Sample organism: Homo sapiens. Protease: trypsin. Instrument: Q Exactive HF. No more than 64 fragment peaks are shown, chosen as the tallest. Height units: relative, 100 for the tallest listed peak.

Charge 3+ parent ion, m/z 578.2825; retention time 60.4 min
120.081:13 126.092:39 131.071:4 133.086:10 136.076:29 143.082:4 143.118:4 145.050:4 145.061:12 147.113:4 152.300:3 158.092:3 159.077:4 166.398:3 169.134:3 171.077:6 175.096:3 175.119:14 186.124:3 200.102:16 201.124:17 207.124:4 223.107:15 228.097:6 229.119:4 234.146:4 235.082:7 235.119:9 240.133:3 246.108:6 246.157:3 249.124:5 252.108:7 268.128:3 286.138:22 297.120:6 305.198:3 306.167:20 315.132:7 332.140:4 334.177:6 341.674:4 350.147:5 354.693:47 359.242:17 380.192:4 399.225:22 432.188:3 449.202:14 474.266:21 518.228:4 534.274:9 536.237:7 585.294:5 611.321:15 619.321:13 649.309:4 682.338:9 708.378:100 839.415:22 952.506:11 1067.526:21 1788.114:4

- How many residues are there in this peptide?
  15 residues in total.

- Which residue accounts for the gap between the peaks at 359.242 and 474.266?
  That is a gap of 115.024, so it matches aspartate (D) (residue mass 115.027).

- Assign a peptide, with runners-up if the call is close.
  {"SGTSYK(ac)DLMPHDLAR": "almost certain, 99%"}

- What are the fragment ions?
  * 175.119 = y1 +R
* 246.157 = y2 +A
* 359.242 = y3 +L
* 474.266 = y4 +D
* 611.321 = y5 +H
* 306.167 = y5++
* 708.378 = y6 +P
* 354.693 = y6++
* 839.415 = y7 +M
* 952.506 = y8 +L
* 1067.526 = y9 +D
* 534.274 = y9++
* 619.321 = y10++ +K(ac)
* 145.061 = b2 +SG
* 246.108 = b3 +T
* 158.092 = y1-NH3
* 228.097 = b3-H2O
* 315.132 = b4-H2O
* 159.077 = int GT
* 201.124 = int DL-CO
* 207.124 = int PH-CO
* 229.119 = int DL
* 235.119 = int PH
* 286.138 = int K(ac)D
* 334.177 = int YK(ac)
* 350.147 = int PHD
* 399.225 = int K(ac)DL
* 449.202 = int YK(ac)D
* 536.237 = int SYK(ac)D
* 126.092 = immonium K(ac)-NH3
* 136.076 = immonium Y
* 143.118 = immonium K(ac)

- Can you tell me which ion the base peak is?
  The peak at m/z 708.378 belongs to y6, i.e. the last 6 residues (PHDLAR), charge 1+.

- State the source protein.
  Trifunctional enzyme subunit beta, mitochondrial (HADHB, P55084), residues 67 to 81.